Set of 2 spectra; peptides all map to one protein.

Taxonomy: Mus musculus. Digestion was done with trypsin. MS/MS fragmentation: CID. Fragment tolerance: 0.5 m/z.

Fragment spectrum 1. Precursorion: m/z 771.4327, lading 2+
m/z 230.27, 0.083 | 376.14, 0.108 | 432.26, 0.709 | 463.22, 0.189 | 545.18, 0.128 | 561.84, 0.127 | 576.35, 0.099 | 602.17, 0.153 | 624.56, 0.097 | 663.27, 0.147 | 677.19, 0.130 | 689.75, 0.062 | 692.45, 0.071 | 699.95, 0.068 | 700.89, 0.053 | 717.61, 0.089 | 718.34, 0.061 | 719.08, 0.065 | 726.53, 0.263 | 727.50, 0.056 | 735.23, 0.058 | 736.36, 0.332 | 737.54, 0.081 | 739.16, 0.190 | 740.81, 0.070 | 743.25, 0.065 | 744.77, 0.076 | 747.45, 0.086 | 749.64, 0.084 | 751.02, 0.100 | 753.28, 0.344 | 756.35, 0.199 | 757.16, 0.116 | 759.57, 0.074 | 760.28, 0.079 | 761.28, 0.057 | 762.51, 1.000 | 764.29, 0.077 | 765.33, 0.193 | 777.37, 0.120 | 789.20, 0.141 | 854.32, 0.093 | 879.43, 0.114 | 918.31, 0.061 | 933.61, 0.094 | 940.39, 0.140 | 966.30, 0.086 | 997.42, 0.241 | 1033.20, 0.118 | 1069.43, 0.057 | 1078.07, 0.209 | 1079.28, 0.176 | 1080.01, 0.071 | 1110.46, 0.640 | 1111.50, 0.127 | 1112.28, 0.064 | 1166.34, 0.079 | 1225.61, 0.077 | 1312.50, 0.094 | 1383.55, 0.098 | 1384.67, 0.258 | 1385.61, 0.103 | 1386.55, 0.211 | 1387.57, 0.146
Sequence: (tmt)-SDLGYNSLSK(tmt) (99%)
Identified fragments: y1 at 376.14, y2 at 463.22, y3 at 576.35, y4 at 663.27, y5 at 777.37, y6 at 940.39, y7 at 997.42, y8 at 1110.46, y9 at 1225.61, b2 at 432.26, b3 at 545.18, b4 at 602.17, b5 at 765.33, b6 at 879.43, b7 at 966.30, b9 at 1166.34, y5-NH3 at 760.28, p-H2O^2 at 762.51, y8 isotope at 1111.50

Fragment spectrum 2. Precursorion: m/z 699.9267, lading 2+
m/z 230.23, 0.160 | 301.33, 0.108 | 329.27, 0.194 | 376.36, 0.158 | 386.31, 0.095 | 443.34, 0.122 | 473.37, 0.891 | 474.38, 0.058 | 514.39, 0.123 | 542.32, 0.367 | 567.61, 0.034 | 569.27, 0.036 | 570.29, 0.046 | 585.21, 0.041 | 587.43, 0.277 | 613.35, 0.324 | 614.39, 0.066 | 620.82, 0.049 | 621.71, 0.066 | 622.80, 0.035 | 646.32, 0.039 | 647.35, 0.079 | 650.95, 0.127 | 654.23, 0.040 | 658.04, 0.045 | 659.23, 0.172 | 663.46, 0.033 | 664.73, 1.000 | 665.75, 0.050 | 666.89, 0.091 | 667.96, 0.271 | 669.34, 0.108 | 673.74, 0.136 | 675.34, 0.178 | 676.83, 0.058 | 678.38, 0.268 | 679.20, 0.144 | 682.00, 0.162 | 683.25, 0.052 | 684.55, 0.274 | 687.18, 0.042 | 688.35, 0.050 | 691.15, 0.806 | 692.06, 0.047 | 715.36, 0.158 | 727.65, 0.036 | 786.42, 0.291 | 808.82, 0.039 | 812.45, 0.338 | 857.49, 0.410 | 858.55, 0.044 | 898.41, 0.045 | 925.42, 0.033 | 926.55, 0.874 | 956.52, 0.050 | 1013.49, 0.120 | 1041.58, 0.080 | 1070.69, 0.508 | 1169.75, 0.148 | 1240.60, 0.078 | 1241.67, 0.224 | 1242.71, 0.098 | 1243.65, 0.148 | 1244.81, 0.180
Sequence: (tmt)-VGGVAAQNPK(tmt) (99%)
Identified fragments: y1 at 376.36, y2 at 473.37, y3 at 587.43, y4 at 715.36, y5 at 786.42, y6 at 857.49, y7 at 956.52, y8 at 1013.49, y9 at 1070.69, b1 at 329.27, b2 at 386.31, b3 at 443.34, b4 at 542.32, b5 at 613.35, b6 at 684.55, b7 at 812.45, b8 at 926.55, y3-H2O at 569.27, y3-NH3 at 570.29, a1 at 301.33, a4 at 514.39, p-H2O^2 at 691.15, y2 isotope at 474.38, b5 isotope at 614.39, y6 isotope at 858.55

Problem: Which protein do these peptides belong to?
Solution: DENN domain containing 4A (Dennd4a, E9Q8V6).